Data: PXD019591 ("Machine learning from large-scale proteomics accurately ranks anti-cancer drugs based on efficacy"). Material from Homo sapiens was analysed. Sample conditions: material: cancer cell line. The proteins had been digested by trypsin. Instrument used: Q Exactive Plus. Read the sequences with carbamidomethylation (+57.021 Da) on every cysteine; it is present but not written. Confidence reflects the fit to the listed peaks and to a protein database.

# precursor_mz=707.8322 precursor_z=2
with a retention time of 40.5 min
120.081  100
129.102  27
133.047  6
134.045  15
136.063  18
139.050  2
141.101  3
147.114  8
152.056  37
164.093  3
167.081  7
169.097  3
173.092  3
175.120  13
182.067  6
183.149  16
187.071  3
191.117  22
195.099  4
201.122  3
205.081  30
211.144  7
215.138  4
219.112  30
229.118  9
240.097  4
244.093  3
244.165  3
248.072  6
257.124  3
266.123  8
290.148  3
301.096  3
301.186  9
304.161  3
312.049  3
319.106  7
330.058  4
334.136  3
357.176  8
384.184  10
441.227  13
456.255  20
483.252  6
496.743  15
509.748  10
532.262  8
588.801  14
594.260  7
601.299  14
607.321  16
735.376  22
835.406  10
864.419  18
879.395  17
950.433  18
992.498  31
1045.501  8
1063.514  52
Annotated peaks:
- 120.081: immonium F
- 134.045: y1
- 187.071: y2-H2O
- 191.117: int. AF-CO
- 201.122: a2
- 205.081: y2
- 219.112: int. AF
- 229.118: b2
- 244.093: int. DQ
- 266.123: int. HQ
- 290.148: int. AFA
- 334.136: y3-H2O
- 357.176: b3
- 496.743: b8^2
- 532.262: b9^2
- 607.321: b5
- 735.376: b6
- 864.419: b7
- 1045.501: b9-H2O
- 1063.514: b9
Interpretation: IDQLHQEQAFAD
Confidence: 99%
Also possible: none
Mods: none
Explained intensity: 50%
Bond coverage: 9 of 11
Species: Homo sapiens
Neutral mass: 1413.650 Da
Peptide ends: one end was not made by the enzyme
Stretches of unproven order: I1-D2, L4-H5